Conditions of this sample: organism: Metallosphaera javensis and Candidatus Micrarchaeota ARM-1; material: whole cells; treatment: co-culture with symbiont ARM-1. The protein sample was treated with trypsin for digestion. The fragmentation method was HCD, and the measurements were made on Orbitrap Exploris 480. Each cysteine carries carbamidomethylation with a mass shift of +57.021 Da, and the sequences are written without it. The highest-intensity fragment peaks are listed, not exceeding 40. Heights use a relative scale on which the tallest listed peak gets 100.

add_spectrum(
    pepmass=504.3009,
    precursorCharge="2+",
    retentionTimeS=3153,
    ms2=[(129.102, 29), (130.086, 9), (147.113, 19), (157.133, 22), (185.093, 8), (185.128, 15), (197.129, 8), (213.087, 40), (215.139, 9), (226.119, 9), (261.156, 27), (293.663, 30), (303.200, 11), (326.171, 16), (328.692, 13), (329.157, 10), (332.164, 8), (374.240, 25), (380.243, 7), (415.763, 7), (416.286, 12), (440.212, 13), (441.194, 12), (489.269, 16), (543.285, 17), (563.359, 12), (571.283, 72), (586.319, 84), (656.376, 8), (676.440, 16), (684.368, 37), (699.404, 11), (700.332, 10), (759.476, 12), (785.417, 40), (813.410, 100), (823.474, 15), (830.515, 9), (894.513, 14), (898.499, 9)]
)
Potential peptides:
#1 LAM[Oxidation]LFLGVK 99%
Calculated monoisotopic mass: 1006.5885 Da | Bonds covered: 7 of 8 | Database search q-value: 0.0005 | Measured neutral mass: 1006.587 Da | Order not shown by the fragments: G7-V8
Fragment ions:
mz,ion
129.102,y1-H2O
130.086,y1-NH3
147.113,y1
157.133,a2
185.128,b2
303.200,y3
332.164,b3
416.286,y4
563.359,y5
676.440,y6
759.476,y7-CH4SO
823.474,y7
830.515,y8-CH4SO
894.513,y8